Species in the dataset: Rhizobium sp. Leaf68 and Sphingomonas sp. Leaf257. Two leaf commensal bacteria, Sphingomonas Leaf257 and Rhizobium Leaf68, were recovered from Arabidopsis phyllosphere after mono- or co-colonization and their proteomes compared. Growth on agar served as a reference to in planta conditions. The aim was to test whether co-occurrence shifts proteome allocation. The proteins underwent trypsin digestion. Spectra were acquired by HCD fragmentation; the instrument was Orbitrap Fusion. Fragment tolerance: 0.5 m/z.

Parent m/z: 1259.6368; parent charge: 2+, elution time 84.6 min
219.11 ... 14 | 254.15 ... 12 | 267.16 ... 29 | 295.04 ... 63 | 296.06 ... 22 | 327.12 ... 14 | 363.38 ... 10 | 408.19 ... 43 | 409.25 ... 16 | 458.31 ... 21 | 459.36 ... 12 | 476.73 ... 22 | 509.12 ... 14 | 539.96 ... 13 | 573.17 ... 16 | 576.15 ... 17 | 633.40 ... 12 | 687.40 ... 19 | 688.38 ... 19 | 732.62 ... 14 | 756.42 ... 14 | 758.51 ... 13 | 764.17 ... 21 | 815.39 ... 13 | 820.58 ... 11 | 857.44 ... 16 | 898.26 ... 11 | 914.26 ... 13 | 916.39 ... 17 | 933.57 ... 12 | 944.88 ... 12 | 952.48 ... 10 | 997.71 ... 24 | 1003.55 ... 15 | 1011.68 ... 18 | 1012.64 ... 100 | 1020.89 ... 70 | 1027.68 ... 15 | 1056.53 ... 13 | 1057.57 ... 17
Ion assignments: {"458.31": "y4", "573.17": "y5", "687.40": "y7", "815.39": "y8", "857.44": "y17++", "1020.89": "y21++", "295.04": "b2", "408.19": "b3", "576.15": "b5", "633.40": "b6", "267.16": "a2", "409.25": "b3 iso1"}
Sequence: YMLAPGATLSVEDGAQVQGGDVLAR
Match probability: 0.90
Monoisotopic mass: 2517.2533 Da
Mass error: +2.3 ppm
Explained intensity: 40%
Observed mass: 2517.259 Da
Stretches of unproven order: Y1-M2, A7-T8, L9-V17, V22-R25